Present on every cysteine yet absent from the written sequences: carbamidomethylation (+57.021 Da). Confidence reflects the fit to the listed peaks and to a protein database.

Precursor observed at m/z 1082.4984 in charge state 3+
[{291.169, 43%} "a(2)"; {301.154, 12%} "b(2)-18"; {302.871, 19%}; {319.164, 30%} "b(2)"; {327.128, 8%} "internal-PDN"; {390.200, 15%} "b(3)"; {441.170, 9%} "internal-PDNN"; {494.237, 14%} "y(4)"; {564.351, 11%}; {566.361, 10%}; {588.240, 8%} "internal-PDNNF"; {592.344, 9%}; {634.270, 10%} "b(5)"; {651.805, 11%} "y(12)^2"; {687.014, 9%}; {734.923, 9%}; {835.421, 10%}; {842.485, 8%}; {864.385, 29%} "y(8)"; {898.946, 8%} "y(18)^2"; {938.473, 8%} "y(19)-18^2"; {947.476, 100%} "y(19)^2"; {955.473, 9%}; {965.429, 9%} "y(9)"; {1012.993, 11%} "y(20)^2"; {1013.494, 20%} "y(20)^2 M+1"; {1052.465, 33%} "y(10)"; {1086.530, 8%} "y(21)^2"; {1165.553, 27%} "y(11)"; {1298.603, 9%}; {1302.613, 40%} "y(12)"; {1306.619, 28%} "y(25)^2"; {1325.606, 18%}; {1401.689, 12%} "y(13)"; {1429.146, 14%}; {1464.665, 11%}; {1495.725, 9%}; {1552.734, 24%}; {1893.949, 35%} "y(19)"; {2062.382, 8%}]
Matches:
1) [Acetyl]-IYAEDPDNNFMPGAGPLVHLSTPSADMSTR (35%)
2) other (65%)
Neutral mass: 3244.473 Da

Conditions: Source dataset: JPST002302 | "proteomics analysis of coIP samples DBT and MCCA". The sample material stems from Mus musculus. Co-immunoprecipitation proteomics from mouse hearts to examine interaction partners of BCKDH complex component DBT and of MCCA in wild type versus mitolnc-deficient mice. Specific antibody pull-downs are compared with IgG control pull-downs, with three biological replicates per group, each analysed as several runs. Proteolysis: trypsin. How were the spectra acquired? On Q Exactive, using HCD.